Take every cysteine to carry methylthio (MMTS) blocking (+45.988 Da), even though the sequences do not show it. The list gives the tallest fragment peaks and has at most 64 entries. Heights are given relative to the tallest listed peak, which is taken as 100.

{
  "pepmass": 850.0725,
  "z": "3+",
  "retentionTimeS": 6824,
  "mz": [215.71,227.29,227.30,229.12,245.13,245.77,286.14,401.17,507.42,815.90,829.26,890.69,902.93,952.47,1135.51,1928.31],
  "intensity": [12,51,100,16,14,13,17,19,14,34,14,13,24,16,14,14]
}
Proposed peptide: IDGDPFVSSPVDLAAHMDSVFGSGK
Estimated probability: 90%
Modified residues: none; Formula: C112H170N28O38S; Error: +0.2 ppm; Intensity explained: 36%; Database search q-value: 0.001; Precursor neutral mass: 2547.196 Da; Stretches of unproven order: I1-D2, P5-F6, P10-A14, A15-K25
Explained peaks: 229.12 b2+; 286.14 b3+; 401.17 b4+; 815.90 y16++; 902.93 y18++; 952.47 y19++; 1135.51 y11+

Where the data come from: Sample from Arabidopsis thaliana. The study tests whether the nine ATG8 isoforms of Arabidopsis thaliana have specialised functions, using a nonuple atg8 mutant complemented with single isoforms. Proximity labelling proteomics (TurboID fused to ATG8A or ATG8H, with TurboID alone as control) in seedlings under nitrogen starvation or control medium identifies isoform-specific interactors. The sample: strain: Col-0; material: seedlings, 7-day-old; extract: streptavidin pull-down of biotinylated proteins, on-bead trypsin digest. Enzyme used for proteolysis: trypsin. Acquired on Orbitrap Exploris 480 with HCD.